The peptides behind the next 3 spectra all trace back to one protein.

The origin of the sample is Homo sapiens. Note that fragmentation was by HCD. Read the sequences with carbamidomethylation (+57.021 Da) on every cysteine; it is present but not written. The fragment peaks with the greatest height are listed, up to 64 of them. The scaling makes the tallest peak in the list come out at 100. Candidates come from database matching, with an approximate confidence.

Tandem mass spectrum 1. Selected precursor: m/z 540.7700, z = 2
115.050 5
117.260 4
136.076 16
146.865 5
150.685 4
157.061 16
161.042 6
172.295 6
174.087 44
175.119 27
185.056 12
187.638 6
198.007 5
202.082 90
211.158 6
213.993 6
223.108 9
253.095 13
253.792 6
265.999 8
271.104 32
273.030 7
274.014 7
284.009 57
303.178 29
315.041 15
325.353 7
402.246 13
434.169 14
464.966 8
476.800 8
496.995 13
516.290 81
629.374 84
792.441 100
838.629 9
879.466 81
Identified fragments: 175.119 y(1) +R, 303.178 y(2) +Q, 402.246 y(3) +V, 516.290 y(4) +N, 629.374 y(5) +L, 792.441 y(6) +Y, 879.466 y(7) +S, 202.082 b(2) +NS, 185.056 b(2)-NH3, 271.104 b(3)-H2O, 434.169 b(4)-H2O, 174.087 a(2), 136.076 imm Y
What it could be:
* NSSYLNVQR, probability 90%

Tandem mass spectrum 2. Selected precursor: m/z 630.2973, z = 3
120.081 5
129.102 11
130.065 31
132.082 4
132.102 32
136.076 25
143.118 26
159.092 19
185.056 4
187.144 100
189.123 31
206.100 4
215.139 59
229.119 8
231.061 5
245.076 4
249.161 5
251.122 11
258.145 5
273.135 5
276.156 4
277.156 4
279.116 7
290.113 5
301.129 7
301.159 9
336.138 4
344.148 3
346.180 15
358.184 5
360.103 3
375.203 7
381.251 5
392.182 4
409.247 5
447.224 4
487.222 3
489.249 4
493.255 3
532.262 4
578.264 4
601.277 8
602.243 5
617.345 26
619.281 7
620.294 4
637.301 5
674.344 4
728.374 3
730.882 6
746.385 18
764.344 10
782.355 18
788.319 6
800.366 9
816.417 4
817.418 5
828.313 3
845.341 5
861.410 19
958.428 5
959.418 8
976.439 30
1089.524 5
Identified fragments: 132.102 y(1) +L, 189.123 y(2) +G, 375.203 y(3) +W, 489.249 y(4) +N, 617.345 y(5) +K, 746.385 y(6) +E, 861.410 y(7) +D, 976.439 y(8) +D, 1089.524 y(9) +L, 215.139 b(2) +TL, 346.180 b(3) +M, 637.301 b(6) +FGS, 800.366 b(7) +Y, 728.374 y(6)-H2O, 958.428 y(8)-H2O, 959.418 y(8)-NH3, 532.262 b(5)-H2O, 782.355 b(7)-H2O, 187.144 a(2), 229.119 internal LD, 231.061 internal DD, 245.076 internal DE, 249.161 internal YL-CO, 251.122 internal MF-CO, 258.145 internal EK, 273.135 internal NW-CO, 277.156 internal YL, 279.116 internal MF, 301.129 internal NW, 336.138 internal MFG, 344.148 internal LDD, 360.103 internal DDE, 392.182 internal YLD, 120.081 imm F, 136.076 imm Y, 159.092 imm W
What it could be:
* TLMFGSYLDDEKNWGL, probability 99%

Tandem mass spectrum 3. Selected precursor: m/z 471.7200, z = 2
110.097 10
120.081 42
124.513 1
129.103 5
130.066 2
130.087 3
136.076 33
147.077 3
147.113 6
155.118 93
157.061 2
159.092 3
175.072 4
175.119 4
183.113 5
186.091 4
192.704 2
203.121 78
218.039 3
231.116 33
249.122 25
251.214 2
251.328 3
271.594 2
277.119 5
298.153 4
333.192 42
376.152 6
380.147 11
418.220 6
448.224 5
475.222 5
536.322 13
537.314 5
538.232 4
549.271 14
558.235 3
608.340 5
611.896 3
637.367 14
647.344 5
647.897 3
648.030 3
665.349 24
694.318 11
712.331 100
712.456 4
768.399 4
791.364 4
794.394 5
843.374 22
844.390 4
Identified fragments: 147.113 y(1) +K, 333.192 y(2) +W, 448.224 y(3) +D, 549.271 y(4) +T, 712.331 y(5) +Y, 843.374 y(6) +M, 231.116 b(2) +VM, 129.103 y(1)-H2O, 130.087 y(1)-NH3, 694.318 y(5)-H2O, 203.121 a(2), 380.147 internal YTD, 136.076 imm Y, 159.092 imm W
What it could be:
* VMYTDWK, probability 90%

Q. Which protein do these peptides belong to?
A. Alpha-1-acid glycoprotein 2 (ORM2, P19652).

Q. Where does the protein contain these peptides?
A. NSSYLNVQR (93-101), TLMFGSYLDDEKNWGL (127-142), VMYTDWK (173-179).

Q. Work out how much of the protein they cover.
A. Out of 201 residues, 32; that is 16%.